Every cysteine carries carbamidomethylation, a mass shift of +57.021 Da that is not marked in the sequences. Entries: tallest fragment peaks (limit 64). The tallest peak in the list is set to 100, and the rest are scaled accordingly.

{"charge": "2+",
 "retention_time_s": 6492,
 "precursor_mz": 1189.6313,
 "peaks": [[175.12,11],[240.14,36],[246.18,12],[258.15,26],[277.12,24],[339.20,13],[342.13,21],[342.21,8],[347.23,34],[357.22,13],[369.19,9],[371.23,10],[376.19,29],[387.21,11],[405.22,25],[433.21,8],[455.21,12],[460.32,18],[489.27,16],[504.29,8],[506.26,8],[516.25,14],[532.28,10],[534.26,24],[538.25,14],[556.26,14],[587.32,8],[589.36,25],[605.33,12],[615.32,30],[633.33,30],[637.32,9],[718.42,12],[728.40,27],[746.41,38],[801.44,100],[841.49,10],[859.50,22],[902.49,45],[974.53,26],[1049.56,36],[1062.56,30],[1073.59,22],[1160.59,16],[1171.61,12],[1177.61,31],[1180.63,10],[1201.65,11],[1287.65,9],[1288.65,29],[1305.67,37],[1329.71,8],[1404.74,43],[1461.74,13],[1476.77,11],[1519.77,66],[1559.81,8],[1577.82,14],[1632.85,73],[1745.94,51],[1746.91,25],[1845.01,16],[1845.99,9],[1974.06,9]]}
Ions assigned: {"246.18": "y2", "347.23": "y3", "460.32": "y4", "589.36": "y5", "801.44": "y7", "902.49": "y8", "1049.56": "y9", "1177.61": "y10", "1305.67": "y11", "1404.74": "y12", "1519.77": "y13", "1632.85": "y14", "1745.94": "y15", "1845.01": "y16", "1974.06": "y17", "258.15": "b2", "405.22": "b3", "534.26": "b4", "633.33": "b5", "746.41": "b6", "859.50": "b7", "974.53": "b8", "1073.59": "b9", "1201.65": "b10", "1329.71": "b11", "1476.77": "b12", "1577.82": "b13", "1160.59": "y10-NH3", "1288.65": "y11-NH3", "240.14": "b2-H2O", "387.21": "b3-H2O", "516.25": "b4-H2O", "615.32": "b5-H2O", "728.40": "b6-H2O", "841.49": "b7-H2O", "1559.81": "b13-H2O", "506.26": "a4", "605.33": "a5", "1180.63": "parent-H2O(2+)", "277.12": "internal FE", "342.13": "internal PDE", "342.21": "internal EVI", "376.19": "internal FEV", "455.21": "internal PDEI", "489.27": "internal FEVI", "504.29": "internal KFEV", "556.26": "internal PDEIT"}
Putative IDs:
1. EKFEVILDVQQFTPDEITVK	99%
PTMs: none
Chemical formula: C109H172N24O35
Calculated mass: 2377.2417 Da
Precursor mass error: +2.7 ppm
Share of listed intensity explained: 85%
Backbone bonds with an ion: 16 of 19
Protein: Heat shock protein 1 (778468, Q1HPN2)
Position in protein: 77-96
Organism: Bombyx mori
Order not shown by the fragments: E1-K2, P14-D15, V19-K20

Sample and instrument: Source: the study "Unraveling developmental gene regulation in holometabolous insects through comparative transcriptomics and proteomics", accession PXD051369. Sample source (organism): Bombyx mori. The sample: material: whole animal; time: pupa, day 3 post-pupation; stage: pupa. Cleaved with trypsin. The mass spectrometer used was Orbitrap Exploris 480, with HCD as the fragmentation method.